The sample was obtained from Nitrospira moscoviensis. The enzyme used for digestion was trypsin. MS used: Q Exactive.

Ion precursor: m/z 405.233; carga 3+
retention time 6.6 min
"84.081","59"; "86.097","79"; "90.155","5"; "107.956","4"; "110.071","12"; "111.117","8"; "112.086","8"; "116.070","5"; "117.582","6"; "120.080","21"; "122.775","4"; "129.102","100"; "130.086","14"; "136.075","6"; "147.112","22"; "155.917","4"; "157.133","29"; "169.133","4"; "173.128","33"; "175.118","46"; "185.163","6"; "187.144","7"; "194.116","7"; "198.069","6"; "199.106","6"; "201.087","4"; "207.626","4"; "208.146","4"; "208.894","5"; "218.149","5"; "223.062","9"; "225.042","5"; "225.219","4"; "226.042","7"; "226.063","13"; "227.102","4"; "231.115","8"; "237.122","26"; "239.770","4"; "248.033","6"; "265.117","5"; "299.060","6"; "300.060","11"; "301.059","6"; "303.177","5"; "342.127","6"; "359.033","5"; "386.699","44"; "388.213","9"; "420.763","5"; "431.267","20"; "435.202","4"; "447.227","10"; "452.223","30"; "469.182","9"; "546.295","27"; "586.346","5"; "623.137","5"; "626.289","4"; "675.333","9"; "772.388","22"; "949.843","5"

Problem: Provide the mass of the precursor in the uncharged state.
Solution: Mass (neutral) 1212.677 Da, computed as (m/z − 1.00728) × 3.

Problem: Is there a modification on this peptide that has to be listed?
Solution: Modifications to report: none.

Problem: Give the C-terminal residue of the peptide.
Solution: K (lysine).

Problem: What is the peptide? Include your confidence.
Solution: IKSLPEDQRK, probability 0.99

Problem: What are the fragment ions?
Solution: 147.112 y1, 431.267 y3, 546.295 y4, 675.333 y5, 772.388 y6, 386.699 y6++, 129.102 y1-H2O, 130.086 y1-NH3, 207.626 y3-NH3++, 447.227 b8-H2O++, 342.127 internal PED, 84.081 immonium K-NH3, 86.097 immonium L/I, 112.086 immonium R-NH3